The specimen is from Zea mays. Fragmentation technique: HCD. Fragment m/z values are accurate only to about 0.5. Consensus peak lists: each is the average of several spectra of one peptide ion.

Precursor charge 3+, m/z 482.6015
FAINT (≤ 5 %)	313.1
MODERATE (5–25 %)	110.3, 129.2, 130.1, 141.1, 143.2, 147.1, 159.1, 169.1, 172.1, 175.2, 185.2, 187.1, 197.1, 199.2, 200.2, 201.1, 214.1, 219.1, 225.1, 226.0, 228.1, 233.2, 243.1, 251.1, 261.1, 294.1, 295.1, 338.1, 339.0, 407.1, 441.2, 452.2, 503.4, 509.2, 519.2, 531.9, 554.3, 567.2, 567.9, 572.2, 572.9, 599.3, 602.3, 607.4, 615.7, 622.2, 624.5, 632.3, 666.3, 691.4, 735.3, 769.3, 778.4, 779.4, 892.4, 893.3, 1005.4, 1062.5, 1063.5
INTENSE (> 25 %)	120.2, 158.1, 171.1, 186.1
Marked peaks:
147.1: y1 +K
294.1: y2 +F
691.4: y5 +HLF
778.4: y6 +S
1062.5: y9 +GLN
531.9: y9^2
567.2: y10^2 +A
624.5: y11^2 +N
199.2: b2 +VV
313.1: b3 +N
171.1: a2
441.2: y3 or b5
554.3: y4 or b6
892.4: y7 or b9
120.2: immonium F
1063.5: y9 isotope
Likeliest peptide: VVNAGLNSHLFFK (99%)
Monoisotopic mass: 1444.7827 Da
Bonds covered: 7 of 12